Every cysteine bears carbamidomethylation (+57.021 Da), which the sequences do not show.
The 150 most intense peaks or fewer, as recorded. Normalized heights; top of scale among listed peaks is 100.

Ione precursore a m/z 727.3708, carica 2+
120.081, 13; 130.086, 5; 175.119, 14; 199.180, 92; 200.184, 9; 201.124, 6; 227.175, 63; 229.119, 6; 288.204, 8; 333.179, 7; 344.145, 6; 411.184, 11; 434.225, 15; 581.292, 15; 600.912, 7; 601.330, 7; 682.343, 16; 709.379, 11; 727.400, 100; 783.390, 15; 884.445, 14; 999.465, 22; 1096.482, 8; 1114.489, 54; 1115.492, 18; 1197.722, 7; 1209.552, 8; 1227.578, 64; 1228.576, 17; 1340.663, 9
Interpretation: ILLDDTTTFTGEK
Certainty: very high
PTMs: none; Elemental formula: C64H104N14O24; Theoretical neutral mass: 1452.7348 Da; Precursor mass error: -5.3 ppm; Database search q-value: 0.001; Taxon: Olea europaea; Measured neutral mass: 1452.727 Da; Order taken from the database: G11-K13
Assignments: a2 at 199.180, y11 at 1227.578, b2 at 227.175, y10 at 1114.489, y9 at 999.465, y10 M+1 at 1115.492, y11 M+1 at 1228.576, y6 at 682.343, y5 at 581.292, y4 at 434.225, y7 at 783.390, y8 at 884.445, Imm-F at 120.081, y12 at 1340.663, a2 M+1 at 200.184, y10-H2O at 1096.482, y3 at 333.179, internal-LD-CO at 201.124, internal-LD at 229.119, internal-LDD at 344.145, y1-NH3 at 130.086

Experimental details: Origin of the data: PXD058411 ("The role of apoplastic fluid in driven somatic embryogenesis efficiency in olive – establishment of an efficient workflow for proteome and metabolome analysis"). The sample was prepared from Olea europaea subsp. europaea. Conditioned medium centrifuged, filtered (0.45/0.22 µm), lyophilized, TCA/acetone precipitated (or loaded directly), S-Trap trypsin digestion, C18 StageTip cleanup; nanoLC on 50 cm C18, 90 min gradient, Orbitrap Exploris 240 positive DDA top20 HCD. Sample conditions: strain: cultivar Galega vulgar, embryogenic line; material: conditioned culture medium (secretome). Proteins were proteolysed with trypsin. Instrument of acquisition: Orbitrap Exploris 240.